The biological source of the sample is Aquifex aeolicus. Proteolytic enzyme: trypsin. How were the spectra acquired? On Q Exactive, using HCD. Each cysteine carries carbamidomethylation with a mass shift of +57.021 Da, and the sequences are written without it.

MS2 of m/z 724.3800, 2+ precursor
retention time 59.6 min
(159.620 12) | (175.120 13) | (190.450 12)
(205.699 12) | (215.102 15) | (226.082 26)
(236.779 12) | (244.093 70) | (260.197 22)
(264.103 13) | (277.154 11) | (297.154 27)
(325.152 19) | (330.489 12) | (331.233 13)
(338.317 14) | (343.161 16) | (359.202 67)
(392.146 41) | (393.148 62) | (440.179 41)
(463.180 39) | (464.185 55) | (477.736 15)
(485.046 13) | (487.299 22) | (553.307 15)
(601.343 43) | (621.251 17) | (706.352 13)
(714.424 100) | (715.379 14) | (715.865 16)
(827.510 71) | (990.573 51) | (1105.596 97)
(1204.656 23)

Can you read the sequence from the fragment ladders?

For precursor m/z 724.3800 and charge 2+: neutral mass 1446.745 Da.

y series, C-terminal end first, starting from the mass of water plus a proton (19.018):
y1 175.120: +156.102 = R
y3 359.202: +184.082 = a gap (could be P + S, in either order)
y4 487.299: +128.097 = K
y5 601.343: +114.044 = N
y6 714.424: +113.081 = L/I
y7 827.510: +113.086 = L/I
y8 990.573: +163.063 = Y
y9 1105.596: +115.023 = D
y10 1204.656: +99.060 = V
Step from the final y ion to the whole peptide (MH+): 243.10 = a gap (could be D + Q, or E + N, or G + W, in either order)

b ions in order from the N-terminus, measured from a proton (1.007):
b2 244.093: +243.086 = a gap (could be D + Q, or E + N, or G + W, in either order)
b3 343.161: +99.068 = V
b5 621.251: +278.090 = a gap (could be D + Y, or F + M, or M + M(+15.99), in either order)

Sequence with mass gaps: {243.086}VDYLLNK{184.082}R. Read L as L or I.

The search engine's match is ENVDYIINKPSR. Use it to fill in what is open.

243.086 Da is EN, whose residues add up to 243.086.
184.082 Da is PS, whose residues add up to 184.085.
Its calculated mass is 1446.747 Da, and the precursor gives 1446.745.

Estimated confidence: 99%
Identified fragments: y1 at 175.12 | int VD at 215.10 | b2-H2O at 226.08 | b2 at 244.09 | int YI at 277.15 | b3-H2O at 325.15 | b3 at 343.16 | y3 at 359.20 | b4-H2O at 440.18 | y4 at 487.30 | y9^2 at 553.31 | y5 at 601.34 | b5 at 621.25 | y6 at 714.42 | precursor-H2O^2 at 715.38 | precursor-NH3^2 at 715.87 | y7 at 827.51 | y8 at 990.57 | y9 at 1105.60 | y10 at 1204.66